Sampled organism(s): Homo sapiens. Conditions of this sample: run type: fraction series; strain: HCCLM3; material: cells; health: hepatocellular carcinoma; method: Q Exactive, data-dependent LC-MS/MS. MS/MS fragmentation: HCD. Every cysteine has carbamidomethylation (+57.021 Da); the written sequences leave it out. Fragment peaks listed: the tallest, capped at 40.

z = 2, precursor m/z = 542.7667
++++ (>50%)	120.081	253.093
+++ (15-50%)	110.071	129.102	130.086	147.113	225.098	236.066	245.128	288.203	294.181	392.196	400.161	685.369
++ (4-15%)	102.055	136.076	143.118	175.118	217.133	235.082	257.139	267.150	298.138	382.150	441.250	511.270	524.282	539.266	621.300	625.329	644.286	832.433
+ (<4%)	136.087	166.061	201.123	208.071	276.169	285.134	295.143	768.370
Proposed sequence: DHFPFFFK [0.99]
Calculated monoisotopic mass: 1083.5178 Da | Error: +1.0 ppm | Intensity explained: 82% | Protein match: RNA helicase aquarius (AQR, O60306) | Protein's organism: Homo sapiens | Observed mass: 1083.519 Da
Peak assignments: 147.113: y(1), 294.181: y(2), 441.250: y(3), 685.369: y(5), 832.433: y(6), 253.093: b(2), 400.161: b(3), 644.286: b(5), 129.102: y(1)-H2O, 130.086: y(1)-NH3, 276.169: y(2)-H2O, 235.082: b(2)-H2O, 382.150: b(3)-H2O, 225.098: a(2), 217.133: internal-FP-CO, 245.128: internal-FP, 257.139: internal-HF-CO, 267.150: internal-FF-CO, 285.134: internal-HF, 295.143: internal-FF, 392.196: internal-FPF, 539.266: internal-FPFF, 110.071: immonium H, 120.081: immonium F